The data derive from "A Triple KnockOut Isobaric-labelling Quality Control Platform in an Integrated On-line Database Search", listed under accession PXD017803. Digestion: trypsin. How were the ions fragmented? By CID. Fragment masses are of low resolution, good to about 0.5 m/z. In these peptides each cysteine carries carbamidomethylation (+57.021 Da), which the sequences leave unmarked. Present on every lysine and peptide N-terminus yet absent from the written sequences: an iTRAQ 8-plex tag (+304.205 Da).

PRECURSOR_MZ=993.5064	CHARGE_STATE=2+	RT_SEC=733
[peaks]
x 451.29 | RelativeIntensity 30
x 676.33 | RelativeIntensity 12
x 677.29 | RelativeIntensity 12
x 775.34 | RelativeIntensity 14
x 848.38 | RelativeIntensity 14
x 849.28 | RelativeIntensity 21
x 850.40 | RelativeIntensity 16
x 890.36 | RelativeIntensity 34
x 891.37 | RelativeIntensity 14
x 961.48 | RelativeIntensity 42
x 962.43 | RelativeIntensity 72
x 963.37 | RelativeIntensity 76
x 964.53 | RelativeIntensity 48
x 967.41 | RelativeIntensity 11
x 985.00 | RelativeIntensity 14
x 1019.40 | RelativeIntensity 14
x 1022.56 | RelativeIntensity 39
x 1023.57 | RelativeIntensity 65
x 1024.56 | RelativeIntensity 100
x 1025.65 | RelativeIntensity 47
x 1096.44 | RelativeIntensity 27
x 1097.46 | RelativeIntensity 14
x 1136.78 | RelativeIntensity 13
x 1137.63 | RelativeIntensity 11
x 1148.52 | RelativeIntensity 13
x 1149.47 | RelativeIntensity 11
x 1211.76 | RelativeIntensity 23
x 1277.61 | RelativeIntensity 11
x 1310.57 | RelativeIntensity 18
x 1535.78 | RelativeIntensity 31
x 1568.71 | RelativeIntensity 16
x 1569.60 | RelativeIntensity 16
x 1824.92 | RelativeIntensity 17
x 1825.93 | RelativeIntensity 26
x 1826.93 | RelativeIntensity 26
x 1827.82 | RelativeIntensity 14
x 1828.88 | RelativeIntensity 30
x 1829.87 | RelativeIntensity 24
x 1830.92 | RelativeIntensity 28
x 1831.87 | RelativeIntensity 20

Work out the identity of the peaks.
451.29 (y1+ +K), 967.41 (y5+), 1096.44 (y6+ +E), 1211.76 (y7+ +D), 1310.57 (y8+ +V), 1568.71 (y10+ +EE), 676.33 (b3+ +LEE), 775.34 (b4+ +V), 890.36 (b5+ +D), 1019.40 (b6+ +E), 1148.52 (b7+ +E), 1277.61 (b8+ +E), 1535.78 (b10+ +EE), 891.37 (b5+ 13C), 1097.46 (y6+ 13C), 1149.47 (b7+ 13C), 1569.60 (y10+ 13C)

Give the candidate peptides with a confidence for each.
1. LEEVDEEEEEK	0.99

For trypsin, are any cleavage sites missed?
No missed cleavages.

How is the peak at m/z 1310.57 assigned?
m/z 1310.57 is due to y8+, that is, the last 8 residues (VDEEEEEK), charge 1+.

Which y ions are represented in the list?
y1, y5, y6, y7, y8 and y10.

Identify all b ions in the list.
b3, b4, b5, b6, b7, b8 and b10.